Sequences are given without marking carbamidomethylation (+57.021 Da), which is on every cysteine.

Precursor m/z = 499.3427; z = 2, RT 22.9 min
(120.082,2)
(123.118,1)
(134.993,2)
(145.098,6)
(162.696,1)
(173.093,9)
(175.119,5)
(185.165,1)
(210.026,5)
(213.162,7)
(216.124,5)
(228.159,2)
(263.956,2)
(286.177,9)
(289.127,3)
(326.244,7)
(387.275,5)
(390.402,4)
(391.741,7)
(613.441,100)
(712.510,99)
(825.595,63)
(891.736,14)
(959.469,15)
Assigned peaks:
145.10: a2
173.09: b2
175.12: y1
185.17: internal-LV-CO
213.16: internal-LV
286.18: b3
326.24: internal-LVL
387.28: y3
613.44: y5
712.51: y6
825.60: y7
Leading candidate: TALVLIVLR
Match confidence: 99%
PTMs: none; Chemical formula: C47H88N12O11; Intensity explained: 83%; Bonds covered: 5 of 8; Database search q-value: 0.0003; Measured neutral mass: 996.671 Da

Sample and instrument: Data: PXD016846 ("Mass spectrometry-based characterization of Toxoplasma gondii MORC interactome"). Species in the dataset: Toxoplasma gondii RH and Toxoplasma gondii PRU. Conditions of this sample: genotype: HA-Flag-tagged MORC, ku80 knockout; material: parasite cell extract, affinity purified eluate gel band; treatment: anti-FLAG pull-down of MORC. The proteins underwent trypsin digestion.